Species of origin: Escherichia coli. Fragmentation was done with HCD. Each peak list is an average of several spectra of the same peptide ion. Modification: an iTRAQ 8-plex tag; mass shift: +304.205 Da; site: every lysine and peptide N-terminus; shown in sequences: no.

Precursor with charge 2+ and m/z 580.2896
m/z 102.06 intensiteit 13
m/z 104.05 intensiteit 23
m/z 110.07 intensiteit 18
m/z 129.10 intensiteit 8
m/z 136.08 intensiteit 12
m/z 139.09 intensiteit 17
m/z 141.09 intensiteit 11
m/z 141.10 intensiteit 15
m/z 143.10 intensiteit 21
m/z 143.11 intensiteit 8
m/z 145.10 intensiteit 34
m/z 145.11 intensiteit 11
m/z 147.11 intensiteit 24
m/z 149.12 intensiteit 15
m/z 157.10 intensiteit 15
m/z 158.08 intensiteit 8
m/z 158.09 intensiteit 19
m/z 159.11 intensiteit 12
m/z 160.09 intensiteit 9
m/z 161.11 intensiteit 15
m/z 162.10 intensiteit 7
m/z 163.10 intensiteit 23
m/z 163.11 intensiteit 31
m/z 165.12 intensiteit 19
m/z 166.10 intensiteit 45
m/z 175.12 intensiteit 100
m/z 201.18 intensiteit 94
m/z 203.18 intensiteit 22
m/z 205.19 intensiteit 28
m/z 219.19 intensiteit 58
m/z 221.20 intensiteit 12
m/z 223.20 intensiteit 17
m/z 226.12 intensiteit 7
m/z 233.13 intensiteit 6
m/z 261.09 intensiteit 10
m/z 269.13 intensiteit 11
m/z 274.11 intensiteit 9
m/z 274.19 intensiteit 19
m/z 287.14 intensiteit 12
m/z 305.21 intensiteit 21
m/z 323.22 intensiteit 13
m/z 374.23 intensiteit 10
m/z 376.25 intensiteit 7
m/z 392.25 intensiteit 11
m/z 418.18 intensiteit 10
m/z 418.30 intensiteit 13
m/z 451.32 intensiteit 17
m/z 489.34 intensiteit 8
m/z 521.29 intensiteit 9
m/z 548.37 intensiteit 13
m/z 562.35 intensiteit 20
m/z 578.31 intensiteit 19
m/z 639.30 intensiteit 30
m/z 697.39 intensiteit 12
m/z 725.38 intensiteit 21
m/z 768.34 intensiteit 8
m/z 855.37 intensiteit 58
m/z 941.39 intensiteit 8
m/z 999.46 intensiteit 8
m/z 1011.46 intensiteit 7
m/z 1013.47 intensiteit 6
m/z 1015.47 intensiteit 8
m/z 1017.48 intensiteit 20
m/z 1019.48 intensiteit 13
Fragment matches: 102.06 immonium E, 104.05 immonium M, 158.09 y1-NH3, 175.12 y1, 287.14 y2-NH3, 305.21 tag ion, 392.25 b1, 418.18 y3-NH3, 521.29 b2, 578.31 b3, 639.30 y5, 697.39 a4, 725.38 b4, 768.34 y6
Assignment: SEGFMER
Certainty: 0.99
Share of listed intensity explained: 25%
Order not shown by the fragments: M5-E6